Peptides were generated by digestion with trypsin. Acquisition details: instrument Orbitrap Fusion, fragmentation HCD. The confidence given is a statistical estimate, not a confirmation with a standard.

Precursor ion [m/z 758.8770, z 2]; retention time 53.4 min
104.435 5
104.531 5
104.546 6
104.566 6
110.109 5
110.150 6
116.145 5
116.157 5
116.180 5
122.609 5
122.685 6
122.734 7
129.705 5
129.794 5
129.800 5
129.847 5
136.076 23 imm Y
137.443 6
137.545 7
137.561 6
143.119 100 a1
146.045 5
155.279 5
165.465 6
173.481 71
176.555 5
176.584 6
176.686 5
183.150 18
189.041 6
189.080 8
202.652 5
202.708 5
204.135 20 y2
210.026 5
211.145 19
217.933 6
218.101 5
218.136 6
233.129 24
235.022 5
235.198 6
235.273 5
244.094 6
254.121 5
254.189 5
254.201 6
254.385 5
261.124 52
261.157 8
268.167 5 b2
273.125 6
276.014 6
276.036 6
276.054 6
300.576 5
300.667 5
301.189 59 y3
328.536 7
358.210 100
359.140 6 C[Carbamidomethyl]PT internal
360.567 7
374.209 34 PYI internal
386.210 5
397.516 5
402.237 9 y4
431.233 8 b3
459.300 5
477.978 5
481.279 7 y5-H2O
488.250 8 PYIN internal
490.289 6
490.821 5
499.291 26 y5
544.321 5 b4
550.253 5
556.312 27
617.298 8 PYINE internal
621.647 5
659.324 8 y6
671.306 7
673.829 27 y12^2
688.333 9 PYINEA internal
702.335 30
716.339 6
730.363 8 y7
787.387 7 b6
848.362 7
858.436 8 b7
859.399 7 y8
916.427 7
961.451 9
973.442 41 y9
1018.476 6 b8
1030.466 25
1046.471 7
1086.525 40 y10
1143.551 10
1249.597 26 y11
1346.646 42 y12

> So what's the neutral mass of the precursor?
Neutral mass = 2 × (m/z − 1.00728) = 1515.739 Da.

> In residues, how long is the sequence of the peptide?
Its length is 13 residues.

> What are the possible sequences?
#1 [Carbamidomethyl]-IPYINEAC[Carbamidomethyl]PTPGK - fairly high, 85%
#2 anything else - very low, 15%

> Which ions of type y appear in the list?
y2, y3, y4, y5, y6, y7, y8, y9, y10, y11 and y12.

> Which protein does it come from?
sulfate adenylyltransferase (sat, Q72CI8), residues 326 to 338.

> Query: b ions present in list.
b2, b3, b4, b6, b7 and b8.

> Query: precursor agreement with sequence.
Calculated m/z: 758.8769; error: +0.2 ppm.